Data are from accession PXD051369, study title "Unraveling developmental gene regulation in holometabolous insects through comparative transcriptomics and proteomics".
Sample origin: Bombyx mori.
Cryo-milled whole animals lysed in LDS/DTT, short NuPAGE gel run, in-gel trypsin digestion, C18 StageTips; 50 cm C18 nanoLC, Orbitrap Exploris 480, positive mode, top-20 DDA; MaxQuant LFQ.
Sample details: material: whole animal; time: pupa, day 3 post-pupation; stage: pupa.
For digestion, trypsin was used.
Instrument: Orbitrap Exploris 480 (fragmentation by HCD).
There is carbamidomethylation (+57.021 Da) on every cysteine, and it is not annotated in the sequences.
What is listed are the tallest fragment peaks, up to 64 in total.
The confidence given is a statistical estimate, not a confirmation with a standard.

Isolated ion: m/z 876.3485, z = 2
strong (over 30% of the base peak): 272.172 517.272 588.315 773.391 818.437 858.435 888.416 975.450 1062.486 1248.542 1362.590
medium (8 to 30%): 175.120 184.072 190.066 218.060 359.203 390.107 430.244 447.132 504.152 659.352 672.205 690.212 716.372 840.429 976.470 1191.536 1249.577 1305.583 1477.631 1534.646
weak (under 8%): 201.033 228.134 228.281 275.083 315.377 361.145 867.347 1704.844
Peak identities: y1 = 175.12 | y2 = 272.17 | y3 = 359.20 | y4 = 430.24 | y5 = 517.27 | y6 = 588.32 | y7 = 659.35 | y8 = 716.37 | y9 = 773.39 | y10 = 888.42 | y11 = 975.45 | y12 = 1062.49 | y13 = 1191.54 | y14 = 1248.54 | y15 = 1305.58 | y16 = 1362.59 | y17 = 1477.63 | y18 = 1534.65 | b2 = 218.06 | b3 = 275.08 | b4 = 390.11 | b5 = 447.13 | b6 = 504.15 | b8 = 690.21 | b8-H2O = 672.21 | a2 = 190.07 | precursor-H2O(2+) = 867.35
Match: GCGDGGGESSDGGAASASPR
How sure: 0.99
Modifications: only the fixed ones | Monoisotopic mass: 1750.6813 Da | Precursor mass error: +0.7 ppm | Matched intensity: 70% | Backbone bonds with an ion: 18 of 19 | Protein match: Eukaryotic peptide chain release factor GTP-binding subunit (692806, Q2F6A7) | Location: 80-99 | Termini: one end was not made by the enzyme